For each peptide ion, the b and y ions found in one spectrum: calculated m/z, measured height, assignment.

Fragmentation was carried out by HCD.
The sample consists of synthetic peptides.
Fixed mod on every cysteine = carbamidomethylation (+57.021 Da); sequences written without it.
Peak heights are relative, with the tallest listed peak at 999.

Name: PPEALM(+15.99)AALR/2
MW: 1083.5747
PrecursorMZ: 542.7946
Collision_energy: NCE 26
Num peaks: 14
175.119 86 y(1)
195.113 42 b(2)
324.155 40 b(3)
345.702 10 y(6)²⁺
395.193 40 b(4)
494.268 999 y(9)²⁺
508.277 19 b(5)
577.313 47 y(5)
690.397 44 y(6)
761.434 91 y(7)
797.386 36 b(8)
890.476 135 y(8)
910.470 49 b(9)
987.529 207 y(9)

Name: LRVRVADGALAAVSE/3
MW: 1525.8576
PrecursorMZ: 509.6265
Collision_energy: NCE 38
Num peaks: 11
148.060 554 y(1)
235.092 523 y(2)
405.751 411 b(7)²⁺
434.262 33 b(8)²⁺
469.780 184 b(9)²⁺
526.322 464 b(10)²⁺
561.841 999 b(11)²⁺
597.359 944 b(12)²⁺
646.893 95 b(13)²⁺
810.494 22 b(7)
1193.711 31 b(12)

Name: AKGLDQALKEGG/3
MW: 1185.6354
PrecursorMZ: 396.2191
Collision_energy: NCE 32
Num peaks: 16
133.061 217 y(2)
200.139 220 b(2)
243.140 61 b(5)²⁺
252.145 39 y(5)²⁺
257.161 76 b(3)
262.103 81 y(3)
307.169 22 b(6)²⁺
342.687 92 b(7)²⁺
370.245 164 b(4)
390.198 999 y(4)
399.229 19 b(8)²⁺
485.272 400 b(5)
503.282 721 y(5)
574.320 253 y(6)
613.330 117 b(6)
684.367 25 b(7)

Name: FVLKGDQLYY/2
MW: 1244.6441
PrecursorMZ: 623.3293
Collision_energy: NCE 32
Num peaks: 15
182.081 663 y(1)
247.144 357 b(2)
345.145 774 y(2)
360.228 74 b(3)
394.719 111 b(7)²⁺
451.261 18 b(8)²⁺
488.323 38 b(4)
545.345 38 b(5)
660.372 119 b(6)
788.430 882 b(7)
886.430 86 y(7)
901.514 999 b(8)
999.515 248 y(8)
1064.578 98 b(9)
1098.583 23 y(9)

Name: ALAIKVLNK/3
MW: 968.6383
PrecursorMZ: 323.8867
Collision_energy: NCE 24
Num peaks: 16
147.113 69 y(1)
185.128 298 b(2)
237.158 4 y(4)²⁺
256.166 25 b(3)
261.156 92 y(2)
301.205 187 y(5)²⁺
357.747 202 y(6)²⁺
369.250 15 b(4)
374.240 128 y(3)
393.266 999 y(7)²⁺
449.808 321 y(8)²⁺
473.308 267 y(4)
596.413 4 b(6)
601.403 516 y(5)
714.487 72 y(6)
785.524 27 y(7)

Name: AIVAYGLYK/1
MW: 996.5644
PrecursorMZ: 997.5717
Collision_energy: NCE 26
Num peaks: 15
147.113 30 y(1)
185.128 89 b(2)
284.197 247 b(3)
310.176 185 y(2)
355.234 421 b(4)
423.260 246 y(3)
480.282 892 y(4)
518.297 205 b(5)
575.319 999 b(6)
643.345 834 y(5)
688.403 804 b(7)
714.382 724 y(6)
813.451 355 y(7)
851.466 244 b(8)
926.535 23 y(8)

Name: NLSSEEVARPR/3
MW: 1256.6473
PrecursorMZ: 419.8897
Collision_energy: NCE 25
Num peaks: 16
175.119 6 y(1)
228.134 55 b(2)
250.159 5 y(4)²⁺
272.172 11 y(2)
299.693 14 y(5)²⁺
315.166 6 b(3)
364.214 32 y(6)²⁺
428.735 30 y(7)²⁺
472.251 124 y(8)²⁺
499.310 4 y(4)
515.767 999 y(9)²⁺
542.275 1 b(10)²⁺
572.309 63 y(10)²⁺
598.378 2 y(5)
727.421 2 y(6)
759.352 5 b(7)

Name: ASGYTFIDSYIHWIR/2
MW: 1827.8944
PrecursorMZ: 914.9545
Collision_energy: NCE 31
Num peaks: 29
159.076 57 b(2)
175.119 170 y(1)
216.098 45 b(3)
288.203 147 y(2)
379.161 59 b(4)
474.282 279 y(3)
480.209 89 b(5)
487.764 21 y(7)²⁺
545.277 27 y(8)²⁺
601.819 59 y(9)²⁺
611.341 424 y(4)
627.277 64 b(6)
675.354 75 y(10)²⁺
724.425 186 y(5)
725.878 83 y(11)²⁺
740.361 24 b(7)
807.409 18 y(12)²⁺
835.920 19 y(13)²⁺
855.388 13 b(8)
879.436 16 y(14)²⁺
887.489 141 y(6)
942.420 12 b(9)
974.521 570 y(7)
1089.548 999 y(8)
1202.632 693 y(9)
1349.700 545 y(10)
1355.627 24 b(12)
1450.748 396 y(11)
1541.706 13 b(13)

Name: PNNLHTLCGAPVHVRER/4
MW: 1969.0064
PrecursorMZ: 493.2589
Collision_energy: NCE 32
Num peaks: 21
175.119 425 y(1)
212.103 126 b(2)
288.648 105 b(5)²⁺
298.175 89 y(7)³⁺
326.146 93 b(3)
339.172 213 b(6)²⁺
446.759 298 y(7)²⁺
475.729 73 b(8)²⁺
504.240 109 b(9)²⁺
510.789 502 y(9)²⁺
539.759 59 b(10)²⁺
548.963 75 y(14)³⁺
576.289 177 b(5)
586.978 145 y(15)³⁺
590.804 999 y(10)²⁺
599.306 80 b(16)³⁺
624.992 392 y(16)³⁺
647.346 554 y(11)²⁺
677.337 90 b(6)
697.870 518 y(12)²⁺
766.399 191 y(13)²⁺

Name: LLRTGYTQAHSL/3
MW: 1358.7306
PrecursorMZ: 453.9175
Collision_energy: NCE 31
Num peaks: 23
110.071 638 Imm-H
132.102 98 y(1)
219.134 208 y(2)
227.175 61 b(2)
271.176 29 b(5)²⁺
328.672 77 y(6)²⁺
352.708 29 b(6)²⁺
356.193 483 y(3)
383.277 104 b(3)
403.232 96 b(7)²⁺
427.230 448 y(4)
484.324 63 b(4)
541.346 660 b(5)
555.289 329 y(5)
567.289 348 y(10)²⁺
571.309 21 b(10)²⁺
614.825 446 b(11)²⁺
623.831 651 y(11)²⁺
656.336 420 y(6)
704.409 999 b(6)
805.457 140 b(7)
819.400 31 y(7)
1004.552 53 b(9)

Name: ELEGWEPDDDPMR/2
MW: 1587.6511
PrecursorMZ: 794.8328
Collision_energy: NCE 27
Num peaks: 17
175.119 52 y(1)
243.134 119 b(2)
372.177 67 b(3)
403.212 209 y(3)
423.177 52 y(7)²⁺
429.198 21 b(4)
518.239 75 y(4)
615.277 92 b(5)
633.266 45 y(5)
673.770 51 y(11)²⁺
744.320 86 b(6)
748.293 17 y(6)
845.346 999 y(7)
974.388 458 y(8)
1160.468 91 y(9)
1217.489 237 y(10)
1346.532 89 y(11)

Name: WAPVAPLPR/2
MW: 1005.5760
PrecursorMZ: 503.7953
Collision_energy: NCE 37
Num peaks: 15
175.119 52 y(1)
241.658 55 y(4)²⁺
258.124 89 b(2)
272.172 86 y(2)
277.176 17 y(5)²⁺
355.176 12 b(3)
375.237 112 y(7)²⁺
385.256 25 y(3)
454.245 5 b(4)
482.309 673 y(4)
525.282 5 b(5)
553.346 999 y(5)
652.414 391 y(6)
749.467 815 y(7)
820.504 101 y(8)

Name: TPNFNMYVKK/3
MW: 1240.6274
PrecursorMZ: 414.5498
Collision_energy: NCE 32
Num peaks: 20
147.113 571 y(1)
187.642 39 y(3)²⁺
199.108 325 b(2)
269.173 101 y(4)²⁺
275.208 999 y(2)
313.151 135 b(3)
334.694 79 y(5)²⁺
374.276 739 y(3)
391.715 33 y(6)²⁺
460.219 224 b(4)
465.249 116 y(7)²⁺
522.271 120 y(8)²⁺
537.340 798 y(4)
570.797 142 y(9)²⁺
574.262 365 b(5)
668.380 203 y(5)
705.302 80 b(6)
782.423 242 y(6)
929.491 146 y(7)
1043.534 121 y(8)

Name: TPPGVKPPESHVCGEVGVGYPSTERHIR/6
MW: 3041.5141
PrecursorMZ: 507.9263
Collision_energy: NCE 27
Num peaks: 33
175.119 25 y(1)
199.108 59 b(2)
288.203 3 y(2)
291.185 10 y(4)²⁺
296.160 3 b(3)
332.518 227 y(8)³⁺
386.872 10 y(9)³⁺
405.879 3 y(10)³⁺
406.230 15 y(6)²⁺
425.262 6 y(3)
438.902 6 y(11)³⁺
449.746 78 y(7)²⁺
452.250 11 b(5)
481.906 10 b(14)³⁺
498.273 999 y(8)²⁺
524.921 101 b(15)³⁺
557.943 25 b(16)³⁺
576.951 112 b(17)³⁺
579.804 53 y(9)²⁺
606.297 9 y(16)³⁺
608.315 360 y(10)²⁺
609.973 4 b(18)³⁺
613.830 6 b(12)²⁺
628.981 7 b(19)³⁺
657.849 24 y(11)²⁺
683.335 25 b(20)³⁺
686.360 29 y(12)²⁺
693.845 8 b(13)²⁺
722.356 8 b(14)²⁺
786.877 111 b(15)²⁺
836.412 21 b(16)²⁺
864.922 190 b(17)²⁺
942.967 24 b(19)²⁺